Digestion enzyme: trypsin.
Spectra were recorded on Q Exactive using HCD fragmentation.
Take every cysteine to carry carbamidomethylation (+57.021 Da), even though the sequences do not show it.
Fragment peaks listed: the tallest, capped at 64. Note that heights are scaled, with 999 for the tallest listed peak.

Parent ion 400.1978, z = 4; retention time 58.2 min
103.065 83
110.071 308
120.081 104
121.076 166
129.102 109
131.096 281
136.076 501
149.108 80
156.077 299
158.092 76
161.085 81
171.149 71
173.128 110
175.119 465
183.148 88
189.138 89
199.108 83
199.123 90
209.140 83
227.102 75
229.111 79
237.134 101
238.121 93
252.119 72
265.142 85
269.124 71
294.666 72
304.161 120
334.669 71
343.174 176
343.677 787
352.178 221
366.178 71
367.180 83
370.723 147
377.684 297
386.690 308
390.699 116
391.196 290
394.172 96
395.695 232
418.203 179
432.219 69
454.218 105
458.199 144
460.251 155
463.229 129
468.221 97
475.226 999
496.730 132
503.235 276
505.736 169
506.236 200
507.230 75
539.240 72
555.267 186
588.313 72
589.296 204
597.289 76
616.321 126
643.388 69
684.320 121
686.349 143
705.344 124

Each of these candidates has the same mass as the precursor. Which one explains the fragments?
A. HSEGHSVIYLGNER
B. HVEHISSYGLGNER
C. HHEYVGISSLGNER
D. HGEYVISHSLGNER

It is B, HVEHISSYGLGNER. Ion matches (b and y): 8 for A, 15 for B, 8 for C and 8 for D.

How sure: near certain
Fragment annotation:
mz,ion
175.119,y1
304.161,y2
418.203,y3
475.226,y4
238.121,y4^2
588.313,y5
237.134,b2
366.178,b3
503.235,b4
252.119,b4^2
616.321,b5
352.178,b6^2
395.695,b7^2
505.736,b9^2
432.219,b12^3
158.092,y1-NH3
458.199,y4-NH3
229.111,y4-H2O^2
343.174,b6-H2O^2
386.690,b7-H2O^2
468.221,b8-H2O^2
496.730,b9-H2O^2
209.140,a2
391.196,int YGLG
110.071,H immonium
136.076,Y immonium
506.236,b9^2 iso1